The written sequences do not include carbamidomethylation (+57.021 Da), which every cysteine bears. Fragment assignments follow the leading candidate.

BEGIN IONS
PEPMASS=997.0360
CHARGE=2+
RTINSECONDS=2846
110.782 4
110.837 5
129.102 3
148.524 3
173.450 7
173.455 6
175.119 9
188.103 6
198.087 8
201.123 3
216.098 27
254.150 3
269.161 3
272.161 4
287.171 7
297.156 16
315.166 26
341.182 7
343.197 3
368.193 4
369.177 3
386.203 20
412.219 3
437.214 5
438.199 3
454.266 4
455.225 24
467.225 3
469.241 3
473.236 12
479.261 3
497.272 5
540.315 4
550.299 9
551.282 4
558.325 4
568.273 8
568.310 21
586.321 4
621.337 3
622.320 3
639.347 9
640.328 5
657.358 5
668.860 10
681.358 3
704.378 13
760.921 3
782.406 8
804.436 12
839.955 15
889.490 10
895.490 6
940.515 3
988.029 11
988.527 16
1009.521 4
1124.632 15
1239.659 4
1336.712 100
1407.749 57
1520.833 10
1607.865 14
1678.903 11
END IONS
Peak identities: 175.119 y1, 467.225 y3, 568.273 y4, 681.358 y5, 782.406 y6, 895.490 y7, 1124.632 y9, 1239.659 y10, 1336.712 y11, 668.860 y11²⁺, 1407.749 y12, 704.378 y12²⁺, 1520.833 y13, 760.921 y13²⁺, 1607.865 y14, 804.436 y14²⁺, 1678.903 y15, 839.955 y15²⁺, 889.490 y16²⁺, 216.098 b2, 315.166 b3, 386.203 b4, 473.236 b5, 586.321 b6, 657.358 b7, 198.087 b2-H2O, 297.156 b3-H2O, 368.193 b4-H2O, 369.177 b4-NH3, 455.225 b5-H2O, 568.310 b6-H2O, 639.347 b7-H2O, 640.328 b7-NH3, 188.103 a2, 287.171 a3, 558.325 a6, 988.029 parent-H2O²⁺, 988.527 parent-NH3²⁺, 201.123 int. TV, 254.150 int. TVA-H2O, 272.161 int. TVA, 341.182 int. PDK, 343.197 int. ASIA, 412.219 int. APDK
Potential peptides:
  NTVASIAPDKTITITYER, firm
Chemical formula: C87H145N23O30; Monoisotopic mass: 1992.0528 Da; Precursor error: +2.3 ppm; Share of listed intensity explained: 87%; Bonds covered: 14 of 17; Source protein: Periplasmic serine endoprotease (SMUL_1965, A0AA86ALV4); Location: 335-352; Organism: Sulfurospirillum multivorans; Precursor neutral mass: 1992.057 Da

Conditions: The study covers Sulfurospirillum multivorans and Sulfurospirillum cavolei NBRC 109482. Sample conditions: material: cells; extract: crude extract, short SDS gel cleanup. The proteins had been digested by trypsin. MS/MS on Orbitrap Fusion, fragmentation by HCD.